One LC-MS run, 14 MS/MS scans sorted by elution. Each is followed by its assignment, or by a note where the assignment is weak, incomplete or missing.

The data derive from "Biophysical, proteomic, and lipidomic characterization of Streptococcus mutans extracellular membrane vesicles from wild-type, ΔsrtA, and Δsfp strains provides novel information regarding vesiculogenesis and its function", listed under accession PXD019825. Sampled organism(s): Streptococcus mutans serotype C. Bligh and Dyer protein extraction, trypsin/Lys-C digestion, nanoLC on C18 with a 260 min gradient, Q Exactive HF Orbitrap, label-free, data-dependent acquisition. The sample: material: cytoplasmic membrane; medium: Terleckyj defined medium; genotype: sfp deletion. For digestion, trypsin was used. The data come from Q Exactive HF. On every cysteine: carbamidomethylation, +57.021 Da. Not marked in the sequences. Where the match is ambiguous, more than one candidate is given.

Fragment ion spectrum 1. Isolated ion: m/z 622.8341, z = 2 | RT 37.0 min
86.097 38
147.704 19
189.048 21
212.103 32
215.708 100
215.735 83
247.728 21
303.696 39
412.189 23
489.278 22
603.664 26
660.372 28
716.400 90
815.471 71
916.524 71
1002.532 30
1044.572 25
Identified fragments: 489.278 [y4] | 716.400 [y6 +NL] | 815.471 [y7 +V] | 916.524 [y8 +T] | 1044.572 [y10 +GA] | 412.189 [b5-H2O] | 86.097 [immonium L/I]
Likeliest peptide: EAGATVNLQVSR
Match probability: 0.90
Alternative assignments: none

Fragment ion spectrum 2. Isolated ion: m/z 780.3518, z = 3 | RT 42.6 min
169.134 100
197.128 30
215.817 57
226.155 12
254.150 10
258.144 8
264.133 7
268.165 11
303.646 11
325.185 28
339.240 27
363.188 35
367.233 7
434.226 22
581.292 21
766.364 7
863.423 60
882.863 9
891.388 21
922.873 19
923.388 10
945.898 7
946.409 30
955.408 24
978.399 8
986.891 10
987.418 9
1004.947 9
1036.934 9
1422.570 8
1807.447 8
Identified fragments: 363.188 [y3 +SEK] | 434.226 [y4 +A] | 581.292 [y5 +F] | 766.364 [y7 +GQ] | 863.423 [y8 +P] | 922.873 [y16 2+] | 268.165 [b3 +LGP] | 367.233 [b4 +V] | 258.144 [y2-H2O] | 978.399 [y17-NH3 2+] | 339.240 [a4] | 254.150 [int. GPV] | 325.185 [int. PVQ]
Likeliest peptide: LGPVQYEGNHSM(+15.99)M(+15.99)PGQFASEK
Match probability: 0.90
Alternative assignments: none

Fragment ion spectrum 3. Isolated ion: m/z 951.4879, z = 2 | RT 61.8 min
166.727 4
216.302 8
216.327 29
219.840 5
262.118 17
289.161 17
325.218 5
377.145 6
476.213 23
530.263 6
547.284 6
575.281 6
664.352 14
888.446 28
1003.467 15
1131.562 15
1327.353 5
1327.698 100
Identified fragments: 289.161 [y2 +NR] | 888.446 [y8] | 1003.467 [y9 +D] | 1131.562 [y10 +K] | 1327.698 [y12 +PV] | 664.352 [y12 2+] | 476.213 [b4] | 575.281 [b5 +V] | 547.284 [a5] | 262.118 [int. FN] | 377.145 [int. DFN]
Likeliest peptide: VDFNVPVKDGVITNDNR
Match probability: 0.90
Alternative assignments: none

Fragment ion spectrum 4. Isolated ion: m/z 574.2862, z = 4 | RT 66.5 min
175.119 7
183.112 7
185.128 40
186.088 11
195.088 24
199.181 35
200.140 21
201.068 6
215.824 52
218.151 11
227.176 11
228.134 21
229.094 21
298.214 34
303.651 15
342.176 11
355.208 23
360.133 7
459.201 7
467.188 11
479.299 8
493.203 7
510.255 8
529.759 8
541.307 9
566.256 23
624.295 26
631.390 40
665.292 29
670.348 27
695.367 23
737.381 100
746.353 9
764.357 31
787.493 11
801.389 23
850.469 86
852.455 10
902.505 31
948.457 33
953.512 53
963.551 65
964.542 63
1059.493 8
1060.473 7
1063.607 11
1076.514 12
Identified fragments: 218.151 [y2 +AK] | 355.208 [y3 +H] | 541.307 [y5 +SV] | 670.348 [y6 +E] | 801.389 [y7 +M] | 948.457 [y8 +F] | 1076.514 [y9 +Q] | 665.292 [b6] | 764.357 [b7 +V] | 200.140 [y2-H2O] | 1059.493 [y9-NH3] | 529.759 [y9-H2O 2+]
Likeliest peptide: TPHEEAVLNNIQFMESVHAK
Match probability: 0.90
Alternative assignments: none
Further peaks fit a co-eluting peptide: ANLNNMVIGVSEGFKK, charge 3, m/z 574.31; its peaks: 186.088 [b2] | 479.299 [y4] | 695.367 [y6] | 964.542 [y9] | 1063.607 [y10]

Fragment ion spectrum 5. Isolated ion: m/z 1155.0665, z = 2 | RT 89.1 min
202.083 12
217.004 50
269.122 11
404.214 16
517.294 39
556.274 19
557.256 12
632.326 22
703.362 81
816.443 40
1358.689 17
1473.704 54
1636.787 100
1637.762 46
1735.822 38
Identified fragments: 404.214 [y4] | 517.294 [y5 +L] | 632.326 [y6 +D] | 703.362 [y7 +A] | 816.443 [y8 +I] | 1358.689 [y13] | 1473.704 [y14 +D] | 1636.787 [y15 +Y] | 1735.822 [y16 +V] | 269.122 [b3-H2O] | 556.274 [b6-H2O] | 557.256 [b6-NH3] | 202.083 [int. NS]
Likeliest peptide: ATNSSLVYDSNNNLIADLGAEK
Match probability: 0.90
Alternative assignments: none

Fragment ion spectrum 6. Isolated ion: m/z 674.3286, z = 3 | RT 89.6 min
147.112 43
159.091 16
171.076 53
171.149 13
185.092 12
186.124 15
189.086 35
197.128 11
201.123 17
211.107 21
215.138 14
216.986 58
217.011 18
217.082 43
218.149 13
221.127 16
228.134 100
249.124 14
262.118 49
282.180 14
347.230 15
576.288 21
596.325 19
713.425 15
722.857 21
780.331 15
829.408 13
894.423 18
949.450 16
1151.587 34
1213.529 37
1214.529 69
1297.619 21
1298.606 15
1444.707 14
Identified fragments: 147.112 [y1 +K] | 347.230 [y3 +SI] | 949.450 [y8] | 1444.707 [y12] | 722.857 [y12 2+] | 829.408 [y14 2+ +NV] | 217.082 [b2 +TD] | 894.423 [y15-NH3 2+] | 189.086 [a2]
Likeliest peptide: TDFNVFGYKNEDMLSIK
Match probability: 0.90
Alternative assignments: none

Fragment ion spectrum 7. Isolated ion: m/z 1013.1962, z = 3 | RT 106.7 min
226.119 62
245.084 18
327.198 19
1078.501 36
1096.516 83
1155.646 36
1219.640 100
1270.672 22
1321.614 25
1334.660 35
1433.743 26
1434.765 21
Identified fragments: 1219.640 [y10] | 1334.660 [y11 +D] | 1433.743 [y12 +V] | 1096.516 [b9] | 1321.614 [b11 +PQ] | 1155.646 [y10-CH4SO] | 1270.672 [y11-CH4SO] | 1078.501 [b9-H2O]
Likeliest peptide: YPLTDYELTPQVAIVDPEFVM(+15.99)TVPKR
Match probability: 0.60
Alternative assignments: none of these (confidence 0.40)

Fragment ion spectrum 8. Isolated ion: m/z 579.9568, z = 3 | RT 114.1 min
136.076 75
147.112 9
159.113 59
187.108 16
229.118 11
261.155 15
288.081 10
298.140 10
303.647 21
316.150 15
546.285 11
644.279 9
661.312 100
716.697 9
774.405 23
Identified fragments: 147.112 [y1 +K] | 261.155 [y2 +N] | 546.285 [y5 +GDL] | 661.312 [y6 +D] | 774.405 [y7 +L] | 187.108 [b2 +SV] | 644.279 [y6-NH3] | 159.113 [a2] | 229.118 [int. ID] | 288.081 [int. DGD] | 298.140 [int. IDS-H2O] | 316.150 [int. IDS] | 136.076 [immonium Y]
Likeliest peptide: SVIDSIADYLDGDLNK
Match probability: 0.90
Alternative assignments: none

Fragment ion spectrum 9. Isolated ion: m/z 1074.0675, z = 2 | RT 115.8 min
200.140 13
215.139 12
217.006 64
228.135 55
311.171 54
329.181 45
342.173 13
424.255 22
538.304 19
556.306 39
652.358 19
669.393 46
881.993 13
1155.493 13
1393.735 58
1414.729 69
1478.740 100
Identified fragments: 1478.740 [y14] | 228.135 [b2 +NL] | 329.181 [b3 +T] | 556.306 [b5 +LN] | 669.393 [b6 +I] | 311.171 [b3-H2O] | 424.255 [b4-H2O] | 200.140 [a2] | 215.139 [int. LT]
Likeliest peptide: NLTLNIPIITAAM(+15.99)DTVTDSK
Match probability: 0.60
Alternative assignments: none of these (confidence 0.40)

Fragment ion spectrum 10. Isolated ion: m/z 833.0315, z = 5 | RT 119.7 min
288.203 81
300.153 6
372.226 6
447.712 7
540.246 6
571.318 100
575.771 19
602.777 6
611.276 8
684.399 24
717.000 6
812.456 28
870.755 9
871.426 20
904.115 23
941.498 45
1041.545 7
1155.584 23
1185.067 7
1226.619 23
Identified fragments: 288.203 [y2 +IR] | 571.318 [y5 +PAD] | 684.399 [y6 +I] | 812.456 [y7 +Q] | 941.498 [y8 +E] | 1155.584 [y10 +DV] | 1226.619 [y11 +A] | 447.712 [b8 2+] | 540.246 [b10 2+ +AN] | 575.771 [b11 2+ +A] | 611.276 [b12 2+ +A] | 870.755 [b24 3+] | 602.777 [b12-NH3 2+] | 300.153 [int. EIG]
Likeliest peptide: HHATYVANANAALEKHPEIGENLEVLLADVEQIPADIR
Match probability: 0.90
Alternative assignments: none

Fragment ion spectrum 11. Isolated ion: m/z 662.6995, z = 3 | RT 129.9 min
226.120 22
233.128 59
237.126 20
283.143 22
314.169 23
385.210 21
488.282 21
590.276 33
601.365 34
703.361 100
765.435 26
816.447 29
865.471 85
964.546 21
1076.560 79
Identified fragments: 590.276 [y5] | 703.361 [y6 +L] | 816.447 [y7 +I] | 1076.560 [y9 +PY] | 314.169 [int. EAL] | 385.210 [int. AEAL]
Likeliest peptide: VAEALLAELPYILEENAK
Match probability: 0.60
Alternative assignments: none of these (confidence 0.40)

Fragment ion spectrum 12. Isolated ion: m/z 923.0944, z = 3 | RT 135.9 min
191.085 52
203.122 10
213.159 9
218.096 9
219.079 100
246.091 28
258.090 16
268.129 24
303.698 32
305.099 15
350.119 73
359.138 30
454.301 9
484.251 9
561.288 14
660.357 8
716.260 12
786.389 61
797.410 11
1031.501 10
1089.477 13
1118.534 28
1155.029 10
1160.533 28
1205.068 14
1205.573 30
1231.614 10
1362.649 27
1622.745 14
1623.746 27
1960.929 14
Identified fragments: 561.288 [y5] | 660.357 [y6 +V] | 797.410 [y7 +H] | 1031.501 [y9 +AY] | 1118.534 [y10 +S] | 1231.614 [y11 +L] | 1362.649 [y12 +M] | 1622.745 [y14 +ME] | 1960.929 [y18] | 219.079 [b2 +SM] | 350.119 [b3 +M] | 191.085 [a2] | 258.090 [int. PC] | 359.138 [int. PCT] | 1623.746 [y14 isotope]
Likeliest peptide: SMMVPCTPAGIMEMLSAYHVDLEGK
Match probability: 0.90
Alternative assignments: none

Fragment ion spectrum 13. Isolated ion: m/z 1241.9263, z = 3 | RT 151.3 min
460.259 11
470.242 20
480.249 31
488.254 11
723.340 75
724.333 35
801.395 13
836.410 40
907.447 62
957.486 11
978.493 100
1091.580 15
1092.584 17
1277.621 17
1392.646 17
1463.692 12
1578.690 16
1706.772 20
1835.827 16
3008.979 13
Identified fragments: 480.249 [y4] | 723.340 [y6 +NE] | 836.410 [y7 +I] | 907.447 [y8 +A] | 978.493 [y9 +A] | 1091.580 [y10 +I] | 1277.621 [y12 +DA] | 1392.646 [y13 +D] | 1463.692 [y14 +A] | 1706.772 [y17 +GAD] | 1835.827 [y18 +E] | 488.254 [b5] | 470.242 [b5-H2O] | 801.395 [b8-H2O] | 957.486 [b10-H2O] | 460.259 [a5] | 1092.584 [y10 isotope]
Likeliest peptide: SIMGVMSLGVGQGADVTITAEGADADDAIAAINETMTK
Match probability: 0.90
Alternative assignments: none

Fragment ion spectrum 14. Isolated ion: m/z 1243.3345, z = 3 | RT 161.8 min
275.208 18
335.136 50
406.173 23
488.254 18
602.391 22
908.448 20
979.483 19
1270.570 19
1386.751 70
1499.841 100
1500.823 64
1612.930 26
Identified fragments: 275.208 [y2 +KK] | 602.391 [y5 +IVD] | 1386.751 [y12] | 1499.841 [y13 +I] | 1612.930 [y14 +I] | 335.136 [b3 +GNY] | 406.173 [b4 +A]
Likeliest peptide: GNYAIEGINELRDEVDTLLIISNNNLLEIVDKK
Match probability: 0.60
Alternative assignments: none of these (confidence 0.40)